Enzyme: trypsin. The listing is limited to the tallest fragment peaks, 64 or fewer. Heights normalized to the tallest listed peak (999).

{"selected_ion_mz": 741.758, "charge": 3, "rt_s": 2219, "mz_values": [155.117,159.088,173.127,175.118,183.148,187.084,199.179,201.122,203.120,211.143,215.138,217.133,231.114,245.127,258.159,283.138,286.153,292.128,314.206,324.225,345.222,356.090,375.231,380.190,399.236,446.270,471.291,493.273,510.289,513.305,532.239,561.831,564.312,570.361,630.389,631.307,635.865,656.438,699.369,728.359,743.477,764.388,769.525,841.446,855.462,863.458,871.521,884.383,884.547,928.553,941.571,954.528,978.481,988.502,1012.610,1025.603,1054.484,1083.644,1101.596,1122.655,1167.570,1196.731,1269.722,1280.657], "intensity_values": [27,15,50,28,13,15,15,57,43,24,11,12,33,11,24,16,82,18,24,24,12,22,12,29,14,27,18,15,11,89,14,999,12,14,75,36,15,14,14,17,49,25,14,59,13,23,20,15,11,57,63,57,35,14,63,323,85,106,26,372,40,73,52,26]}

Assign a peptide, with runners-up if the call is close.
VMLTDAPLLFPPGQLALASLR (0.99)

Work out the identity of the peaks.
175.118 → y1
375.231 → y3
446.270 → y4
630.389 → y6
743.477 → y7
928.553 → y9
1025.603 → y10
513.305 → y10(2+)
1122.655 → y11
561.831 → y11(2+)
1269.722 → y12
231.114 → b2
631.307 → b6
728.359 → b7
841.446 → b8
954.528 → b9
1101.596 → b10
203.120 → a2
173.127 → internal-SL-CO
183.148 → internal-PL-CO
201.122 → internal-SL
211.143 → internal-PL
215.138 → internal-LT
217.133 → internal-FP-CO
245.127 → internal-FP
283.138 → internal-PGQ
324.225 → internal-PLL
380.190 → internal-PPGQ
471.291 → internal-PLLF
493.273 → internal-PPGQL
564.312 → internal-PPGQLA

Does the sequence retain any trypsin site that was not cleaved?
Missed sites: 0.

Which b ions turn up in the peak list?
b2, b6, b7, b8, b9 and b10.